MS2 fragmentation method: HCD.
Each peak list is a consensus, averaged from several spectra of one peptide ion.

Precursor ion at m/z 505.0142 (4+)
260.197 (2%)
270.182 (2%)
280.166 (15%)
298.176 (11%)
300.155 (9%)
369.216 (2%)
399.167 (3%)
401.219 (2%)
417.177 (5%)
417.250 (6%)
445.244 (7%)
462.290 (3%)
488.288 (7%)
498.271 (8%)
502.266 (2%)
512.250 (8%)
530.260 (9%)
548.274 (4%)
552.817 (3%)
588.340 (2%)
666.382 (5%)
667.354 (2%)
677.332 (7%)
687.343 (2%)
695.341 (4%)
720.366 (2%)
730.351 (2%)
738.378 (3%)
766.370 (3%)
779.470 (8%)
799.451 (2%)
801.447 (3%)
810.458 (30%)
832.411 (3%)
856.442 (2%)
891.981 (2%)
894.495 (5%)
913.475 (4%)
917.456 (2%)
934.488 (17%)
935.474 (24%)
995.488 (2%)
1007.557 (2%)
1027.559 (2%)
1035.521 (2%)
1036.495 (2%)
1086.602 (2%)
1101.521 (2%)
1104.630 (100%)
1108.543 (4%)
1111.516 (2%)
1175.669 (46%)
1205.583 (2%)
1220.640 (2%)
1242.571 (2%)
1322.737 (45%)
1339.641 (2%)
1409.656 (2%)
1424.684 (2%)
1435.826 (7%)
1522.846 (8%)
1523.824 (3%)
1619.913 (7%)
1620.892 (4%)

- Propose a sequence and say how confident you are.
  M[Oxidation]SYPSLFAPLDLGFTTLK (0.99)

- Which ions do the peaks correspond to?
  y2+ 260.20
internal PSL-H2O 280.17
internal PSL 298.18
internal PSLF 445.24
y4+ 462.29
y10++ 552.82
y11++ 588.34
y6+ 666.38
y7+ 779.47
y15-H2O++ 801.45
y15++ 810.46
y16++ 891.98
y8+ 894.50
y9+ 1007.56
y10-H2O+ 1086.60
y10+ 1104.63
y11+ 1175.67
y12+ 1322.74
y13+ 1435.83
y14+ 1522.85
y14+ 13C 1523.82
y15+ 1619.91
y15+ 13C 1620.89

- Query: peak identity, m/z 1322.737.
  m/z: 1322.737 | Ion: y12+ | Description: the last 12 residues (FAPLDLGFTTLK), charge 1+

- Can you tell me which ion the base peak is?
  m/z 1104.630 is y10+: the last 10 residues (PLDLGFTTLK), charge 1+.